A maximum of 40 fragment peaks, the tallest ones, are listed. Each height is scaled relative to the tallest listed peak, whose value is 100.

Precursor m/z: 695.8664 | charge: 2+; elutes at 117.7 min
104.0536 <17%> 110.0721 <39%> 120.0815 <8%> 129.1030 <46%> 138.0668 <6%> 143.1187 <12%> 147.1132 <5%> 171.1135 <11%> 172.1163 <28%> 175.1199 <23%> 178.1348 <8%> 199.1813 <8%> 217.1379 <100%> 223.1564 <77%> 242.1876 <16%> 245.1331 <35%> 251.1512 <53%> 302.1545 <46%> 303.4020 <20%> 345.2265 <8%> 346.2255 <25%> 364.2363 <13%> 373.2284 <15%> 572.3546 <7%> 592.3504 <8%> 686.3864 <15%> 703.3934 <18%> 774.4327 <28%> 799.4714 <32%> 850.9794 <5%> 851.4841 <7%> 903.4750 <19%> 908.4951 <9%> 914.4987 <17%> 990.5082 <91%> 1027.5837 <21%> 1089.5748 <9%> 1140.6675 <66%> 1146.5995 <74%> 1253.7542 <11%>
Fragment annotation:
y1: 175.1199
y3: 345.2265
y5: 572.3546
y6: 703.3934
y7: 774.4327
y8: 903.4750
y9: 990.5082
y10: 1089.5748
y11: 1146.5995
b2: 245.1331
b3: 302.1545
a2: 217.1379
int. IG-CO: 143.1187
int. IG: 171.1135
immonium M: 104.0536
Best hit: MIGVSEAMNLAVR 99%
Mods: none | Monoisotopic mass: 1389.7108 Da | Backbone bonds with an ion: 9 of 12 | Specificity: one end was not made by the enzyme

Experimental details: The sample was obtained from Drosophila melanogaster. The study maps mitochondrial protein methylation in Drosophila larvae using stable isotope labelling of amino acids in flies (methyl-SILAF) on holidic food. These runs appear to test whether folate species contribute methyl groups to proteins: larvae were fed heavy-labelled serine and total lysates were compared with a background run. Cleavage enzyme: trypsin. The data were collected using HCD fragmentation.